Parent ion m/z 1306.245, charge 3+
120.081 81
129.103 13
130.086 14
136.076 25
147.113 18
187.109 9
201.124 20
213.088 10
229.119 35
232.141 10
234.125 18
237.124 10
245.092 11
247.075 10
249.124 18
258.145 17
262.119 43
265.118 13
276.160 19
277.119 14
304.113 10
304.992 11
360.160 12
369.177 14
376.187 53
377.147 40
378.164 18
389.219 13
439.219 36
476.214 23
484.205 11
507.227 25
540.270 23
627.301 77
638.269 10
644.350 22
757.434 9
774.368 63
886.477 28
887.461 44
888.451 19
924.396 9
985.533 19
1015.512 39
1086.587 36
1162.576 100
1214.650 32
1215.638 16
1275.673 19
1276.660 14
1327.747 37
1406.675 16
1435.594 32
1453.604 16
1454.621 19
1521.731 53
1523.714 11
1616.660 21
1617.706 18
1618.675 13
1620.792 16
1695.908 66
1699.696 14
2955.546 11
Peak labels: immonium F (120.081), y1-H2O (129.103), y1-NH3 (130.086), immonium Y (136.076), y1 (147.113), internal SV (187.109), a2 (201.124), b2 (229.119), internal YT-CO (237.124), internal DM (247.075), internal TF (249.124), y2-H2O (258.145), y4-NH3++ (262.119), internal YT (265.118), y2 (276.160), internal FE (277.119), internal TSD (304.113), internal DML (360.160), b3 (376.187), internal TFE (378.164), internal LFQ (389.219), y3 (439.219), b4 (507.227), y4 (540.270), y5 (627.301), b5 (638.269), y6 (774.368), y7 (887.461), y8 (1015.512), y9 (1162.576), y10 (1275.673), b12-H2O (1435.594), b12 (1453.604), y12 (1521.731), b13 (1616.660), y13 (1620.792), b14-H2O (1699.696)
Hits:
* DLFMMAEYEHSVYTFETSDVDMLFQLFSTYEK (confidence 0.99)
Modifications: none
Chemical formula: C179H254N36O57S3
Monoisotopic mass: 3915.7246 Da
Share of listed intensity explained: 66%
Bonds covered: 18 of 31
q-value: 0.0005
From protein: Glycine--tRNA ligase alpha subunit (glyQ, P54380)
Taxon: Bacillus subtilis
Measured neutral mass: 3915.713 Da
Order not fixed by the main ion series: D1-L2, A6-V12, T14-D19, D21-M22

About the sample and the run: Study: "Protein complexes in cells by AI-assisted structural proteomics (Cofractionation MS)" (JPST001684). Derived from Bacillus subtilis subsp. subtilis str. 168. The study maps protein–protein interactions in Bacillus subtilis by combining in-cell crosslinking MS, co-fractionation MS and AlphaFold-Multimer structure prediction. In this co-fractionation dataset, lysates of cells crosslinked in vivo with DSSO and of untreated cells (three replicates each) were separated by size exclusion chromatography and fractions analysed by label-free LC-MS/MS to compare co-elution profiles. The sample: strain: 168. Peptides were generated by digestion with trypsin. Recorded on Q Exactive.